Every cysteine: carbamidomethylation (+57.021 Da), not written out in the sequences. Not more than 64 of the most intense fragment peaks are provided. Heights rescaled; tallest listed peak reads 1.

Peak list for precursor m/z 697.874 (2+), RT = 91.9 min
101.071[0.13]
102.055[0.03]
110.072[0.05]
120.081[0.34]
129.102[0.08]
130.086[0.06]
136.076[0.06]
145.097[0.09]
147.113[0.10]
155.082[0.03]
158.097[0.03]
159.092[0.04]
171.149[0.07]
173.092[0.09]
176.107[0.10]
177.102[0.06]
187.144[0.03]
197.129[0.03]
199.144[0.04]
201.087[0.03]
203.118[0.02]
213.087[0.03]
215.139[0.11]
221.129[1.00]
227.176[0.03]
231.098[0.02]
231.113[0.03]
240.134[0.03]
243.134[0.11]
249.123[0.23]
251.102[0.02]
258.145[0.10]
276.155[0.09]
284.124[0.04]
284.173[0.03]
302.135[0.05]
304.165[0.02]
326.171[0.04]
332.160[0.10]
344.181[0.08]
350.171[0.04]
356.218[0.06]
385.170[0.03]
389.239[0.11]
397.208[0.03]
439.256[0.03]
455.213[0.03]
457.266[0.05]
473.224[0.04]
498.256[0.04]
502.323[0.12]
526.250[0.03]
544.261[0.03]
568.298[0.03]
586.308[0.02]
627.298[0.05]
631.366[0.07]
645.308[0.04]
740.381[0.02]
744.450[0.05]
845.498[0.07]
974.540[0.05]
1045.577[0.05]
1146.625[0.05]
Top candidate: TFTAETLELLEK (confidence 99%)
Backbone bonds with an ion: 10 of 11
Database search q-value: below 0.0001
Stretches of unproven order: T1-F2
Peak labels:
immonium E 102.055
immonium F 120.081
y1-H2O+ 129.102
y1-NH3+ 130.086
int. TA-CO 145.097
y1+ 147.113
int. TA-H2O 155.082
int. TA 173.092
int. TL-CO 187.144
int. TL-H2O 197.129
int. AE 201.087
int. ET-H2O 213.087
int. TL 215.139
a2+ 221.129
int. LL 227.176
int. ET 231.098
b2-H2O+ 231.113
int. LE 243.134
b2+ 249.123
y2-H2O+ 258.145
y2+ 276.155
int. TAE-H2O 284.124
int. TAE 302.135
int. ETL-H2O 326.171
b3-H2O+ 332.160
int. ETL 344.181
b3+ 350.171
int. LEL 356.218
y3+ 389.239
int. TLEL 457.266
int. ETLE 473.224
y4+ 502.323
y5+ 631.366
y6+ 744.450
y7+ 845.498
y8+ 974.540
y9+ 1045.577
y10+ 1146.625

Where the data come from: The sample analysed here came from Staphylococcus aureus. Sample details: strain: SA191REV (sequence type 239); material: cells; medium: LB. Digestion protease: trypsin. The instrument was Q Exactive HF.